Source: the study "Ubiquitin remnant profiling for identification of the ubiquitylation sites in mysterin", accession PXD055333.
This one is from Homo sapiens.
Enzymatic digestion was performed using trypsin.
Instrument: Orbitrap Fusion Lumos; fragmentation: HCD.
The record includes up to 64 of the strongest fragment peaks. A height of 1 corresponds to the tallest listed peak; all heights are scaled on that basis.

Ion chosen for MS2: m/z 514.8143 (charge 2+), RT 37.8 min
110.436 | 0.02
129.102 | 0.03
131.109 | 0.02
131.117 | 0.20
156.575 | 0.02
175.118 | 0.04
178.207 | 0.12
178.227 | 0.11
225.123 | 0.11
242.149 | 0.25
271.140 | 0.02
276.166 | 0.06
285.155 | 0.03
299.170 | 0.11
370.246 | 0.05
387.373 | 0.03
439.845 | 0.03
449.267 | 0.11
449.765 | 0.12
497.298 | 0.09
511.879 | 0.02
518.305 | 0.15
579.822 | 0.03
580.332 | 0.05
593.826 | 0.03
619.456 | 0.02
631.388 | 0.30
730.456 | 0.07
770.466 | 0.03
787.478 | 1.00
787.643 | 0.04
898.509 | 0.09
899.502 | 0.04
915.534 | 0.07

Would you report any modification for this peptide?
Yes, a diglycine remnant of ubiquitin on K6.

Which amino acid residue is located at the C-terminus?
R = arginine.

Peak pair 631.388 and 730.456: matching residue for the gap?
The distance between the peaks is 99.068, which fits the residue mass of valine (V), 99.068.

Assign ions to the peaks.
175.118 [y1] | 225.123 [b2-NH3] | 242.149 [b2] | 276.166 [y2] | 285.155 [QGV internal] | 299.170 [b3] | 449.267 [y7-H2O²⁺] | 449.765 [y7-H2O²⁺ iso1] | 518.305 [y3] | 631.388 [y4] | 730.456 [y5] | 787.478 [y6] | 898.509 [y7-NH3] | 915.534 [y7]

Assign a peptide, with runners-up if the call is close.
LQGVIK[GG]TR
Match probability: 99%

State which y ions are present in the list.
y1, y2, y3, y4, y5, y6 and y7.

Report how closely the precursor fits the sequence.
Compared with the calculated m/z (514.8142), the error amounts to +0.2 ppm.